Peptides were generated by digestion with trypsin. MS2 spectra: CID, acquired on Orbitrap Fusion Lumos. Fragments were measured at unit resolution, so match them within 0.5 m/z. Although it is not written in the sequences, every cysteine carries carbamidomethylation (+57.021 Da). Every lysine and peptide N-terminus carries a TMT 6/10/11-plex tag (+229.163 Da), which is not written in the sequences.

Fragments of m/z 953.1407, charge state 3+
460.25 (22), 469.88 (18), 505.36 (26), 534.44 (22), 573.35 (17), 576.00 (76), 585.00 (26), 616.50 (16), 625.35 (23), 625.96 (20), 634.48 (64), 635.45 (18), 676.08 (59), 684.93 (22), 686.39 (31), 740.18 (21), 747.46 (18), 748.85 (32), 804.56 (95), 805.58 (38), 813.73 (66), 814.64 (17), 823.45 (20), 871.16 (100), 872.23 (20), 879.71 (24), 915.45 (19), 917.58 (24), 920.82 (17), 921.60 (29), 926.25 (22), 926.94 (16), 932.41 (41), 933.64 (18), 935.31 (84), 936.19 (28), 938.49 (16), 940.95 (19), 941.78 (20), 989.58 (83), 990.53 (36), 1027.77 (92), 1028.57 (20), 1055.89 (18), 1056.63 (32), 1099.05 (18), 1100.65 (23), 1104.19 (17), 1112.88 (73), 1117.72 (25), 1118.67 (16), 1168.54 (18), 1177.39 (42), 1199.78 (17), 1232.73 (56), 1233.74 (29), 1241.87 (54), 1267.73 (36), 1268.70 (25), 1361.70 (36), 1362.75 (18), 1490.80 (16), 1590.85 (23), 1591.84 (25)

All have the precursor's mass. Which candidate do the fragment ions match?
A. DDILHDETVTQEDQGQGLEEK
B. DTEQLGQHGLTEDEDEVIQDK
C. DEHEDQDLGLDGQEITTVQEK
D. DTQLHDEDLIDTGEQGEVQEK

Option A.

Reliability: confident, 99%
Labelled peaks:
b2	460.25
b6^2+	469.88
y2	505.36
b7^2+	534.44
b3	573.35
b8^2+	585.00
y3	634.48
y3 13C	635.45
b10-18^2+	676.08
b10^2+	684.93
b4	686.39
y4	747.46
b11^2+	748.85
y5	804.56
y5 13C	805.58
b12^2+	813.73
b5	823.45
b13^2+	871.16
y6	932.41
b14^2+	935.31
b6	938.49
y7	989.58
y7 13C	990.53
b16^2+	1027.77
y8-17	1100.65
b18^2+	1112.88
y8	1117.72
y8 13C	1118.67
b8	1168.54
b19^2+	1177.39
y19^2+	1199.78
y9	1232.73
y9 13C	1233.74
b20^2+	1241.87
b9	1267.73
b9 13C	1268.70
y10	1361.70
y10 13C	1362.75
y12	1590.85
y12 13C	1591.84